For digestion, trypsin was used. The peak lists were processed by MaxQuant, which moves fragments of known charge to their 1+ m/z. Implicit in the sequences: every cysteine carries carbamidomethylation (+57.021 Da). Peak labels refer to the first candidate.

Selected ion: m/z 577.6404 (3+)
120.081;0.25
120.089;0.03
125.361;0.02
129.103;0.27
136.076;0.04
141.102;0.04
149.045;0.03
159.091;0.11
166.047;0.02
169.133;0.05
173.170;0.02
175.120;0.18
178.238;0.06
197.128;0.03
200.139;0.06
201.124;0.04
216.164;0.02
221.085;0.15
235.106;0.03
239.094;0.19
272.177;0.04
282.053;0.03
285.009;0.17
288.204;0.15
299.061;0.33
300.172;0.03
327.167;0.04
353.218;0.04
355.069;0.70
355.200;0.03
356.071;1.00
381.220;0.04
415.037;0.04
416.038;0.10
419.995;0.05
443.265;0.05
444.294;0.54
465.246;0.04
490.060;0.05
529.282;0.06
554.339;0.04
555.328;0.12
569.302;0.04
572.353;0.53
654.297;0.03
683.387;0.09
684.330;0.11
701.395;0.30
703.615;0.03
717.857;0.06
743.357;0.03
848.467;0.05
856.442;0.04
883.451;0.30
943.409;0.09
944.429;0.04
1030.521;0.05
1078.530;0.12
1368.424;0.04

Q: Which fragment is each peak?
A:
- 120.081: immonium F
- 175.120: y1
- 200.139: b2
- 288.204: y2
- 355.200: int. PVTG
- 444.294: y4
- 554.339: b6
- 555.328: y5-17
- 572.353: y5
- 683.387: y6-18
- 701.395: y6
- 717.857: y13^2
- 848.467: y7
- 883.451: b9
- 1030.521: b10
- 1078.530: y9

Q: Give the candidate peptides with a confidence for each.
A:
  AKPVTGVDDFEQGVIR 0.99

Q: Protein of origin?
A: Uncharacterized protein LOC113504920 (LOC113504920, A0A7E5WSF7, Trichoplusia ni), residues 78 to 93.